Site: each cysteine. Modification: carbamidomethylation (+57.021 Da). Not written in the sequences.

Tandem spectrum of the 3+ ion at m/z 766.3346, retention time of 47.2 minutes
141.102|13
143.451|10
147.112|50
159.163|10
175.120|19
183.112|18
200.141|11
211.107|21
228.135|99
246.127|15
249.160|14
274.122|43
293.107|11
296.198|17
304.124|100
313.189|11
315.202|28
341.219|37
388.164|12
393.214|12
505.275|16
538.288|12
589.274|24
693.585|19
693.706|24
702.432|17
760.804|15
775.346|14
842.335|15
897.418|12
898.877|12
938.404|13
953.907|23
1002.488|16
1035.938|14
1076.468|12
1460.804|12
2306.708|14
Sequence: LNLCLYCGNGGHYADNCPAK (prob. 99%)
Modifications: only the fixed ones
Theoretical neutral mass: 2295.9823 Da
Precursor error: -0.2 ppm
Share of listed intensity explained: 49%
Observed mass: 2295.982 Da
Residues whose order the peaks leave open: L1-N2, C7-H12, A14-D15, N16-C17, P18-A19
Peak assignments: 147.11 y_1; 315.20 y_3; 589.27 y_5; 775.35 y_7; 938.40 y_8; 760.80 y_14++; 842.34 y_15++; 898.88 y_16++; 228.14 b_2; 341.22 b_3; 211.11 b_2-NH3; 200.14 a_2; 246.13 int(LC-CO); 274.12 int(LC); 388.16 int(NLC)

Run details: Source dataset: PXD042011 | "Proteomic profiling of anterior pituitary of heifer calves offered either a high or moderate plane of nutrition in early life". The origin of the sample is Bos taurus. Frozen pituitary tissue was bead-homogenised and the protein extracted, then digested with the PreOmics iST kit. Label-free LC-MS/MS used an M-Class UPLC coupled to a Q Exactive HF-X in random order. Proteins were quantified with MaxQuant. Sample details: material: anterior pituitary; time: 21 weeks of age. The peptides come from proteins digested with trypsin. Spectra were acquired by HCD fragmentation.